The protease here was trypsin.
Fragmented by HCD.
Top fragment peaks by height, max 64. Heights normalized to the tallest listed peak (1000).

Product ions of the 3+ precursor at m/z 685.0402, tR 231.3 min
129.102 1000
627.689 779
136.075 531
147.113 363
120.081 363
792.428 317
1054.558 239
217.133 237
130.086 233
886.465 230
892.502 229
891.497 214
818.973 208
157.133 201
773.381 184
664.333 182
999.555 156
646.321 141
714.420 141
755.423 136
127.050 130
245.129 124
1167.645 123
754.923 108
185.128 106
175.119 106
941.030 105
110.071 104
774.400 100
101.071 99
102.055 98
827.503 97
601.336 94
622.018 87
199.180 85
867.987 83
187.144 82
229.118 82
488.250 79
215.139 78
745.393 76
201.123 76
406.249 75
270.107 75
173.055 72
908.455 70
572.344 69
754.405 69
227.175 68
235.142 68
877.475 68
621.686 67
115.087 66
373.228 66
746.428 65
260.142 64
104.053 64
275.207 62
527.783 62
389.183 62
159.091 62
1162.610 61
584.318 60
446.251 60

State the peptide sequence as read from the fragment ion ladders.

With a charge of 3+, the precursor at m/z 685.0402 amounts to 2052.099 Da as a neutral molecule.

y series (read from the C-terminus; start 19.018, water plus a proton):
y1 147.113: +128.095 = K
y2 275.207: +128.094 = K
y3 406.249: +131.042 = M
y5 664.333: +258.084 = a mass that would fit E + E
y6 792.428: +128.095 = K
y7 891.497: +99.069 = V
y8 1054.558: +163.061 = Y
y9 1167.645: +113.087 = L/I
Final y -> MH+: 885.46 = unidentified residues

b series, read from the N-terminus, starting from a proton (1.007):
b2 173.055: +172.048 = possibly D + G
b3 270.107: +97.052 = P
b? 773.381: +503.274 = unidentified residues
b? 886.465: +113.084 = L/I
b? 999.555: +113.090 = L/I
b? 1162.610: +163.055 = Y

The steps fix {172.048}P{503.274}LLYVK{258.084}MKK, where a mass stands for residues that they leave open. Read L as L or I.

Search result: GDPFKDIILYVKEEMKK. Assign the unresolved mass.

172.048 = GD (calculated 172.048)
503.274 = FKDI (calculated 503.274)
258.084 = EE (calculated 258.085)
The whole peptide comes to 2052.097 Da, against 2052.099 measured.

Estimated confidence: almost certain, 99%
Peak labels: 102.055 -> immonium E; 104.053 -> immonium M; 120.081 -> immonium F; 129.102 -> y1-18; 130.086 -> y1-17; 136.075 -> immonium Y; 147.113 -> y1; 173.055 -> b2; 199.180 -> int(II-28); 201.123 -> int(DI-28); 217.133 -> int(PF-28); 227.175 -> int(II); 229.118 -> int(DI); 245.129 -> int(PF); 260.142 -> int(MK); 270.107 -> b3; 275.207 -> y2; 389.183 -> int(EMK); 406.249 -> y3; 446.251 -> y7^2; 488.250 -> int(DPFK); 527.783 -> y8^2; 601.336 -> int(PFKDI); 627.689 -> y15^3; 646.321 -> y5-18; 664.333 -> y5; 714.420 -> int(PFKDII); 754.923 -> y12^2; 755.423 -> y12^2 M+1; 773.381 -> b7; 792.428 -> y6; 818.973 -> y13^2; 886.465 -> b8; 891.497 -> y7; 892.502 -> y14^2; 941.030 -> y15^2; 999.555 -> b9; 1054.558 -> y8; 1162.610 -> b10; 1167.645 -> y9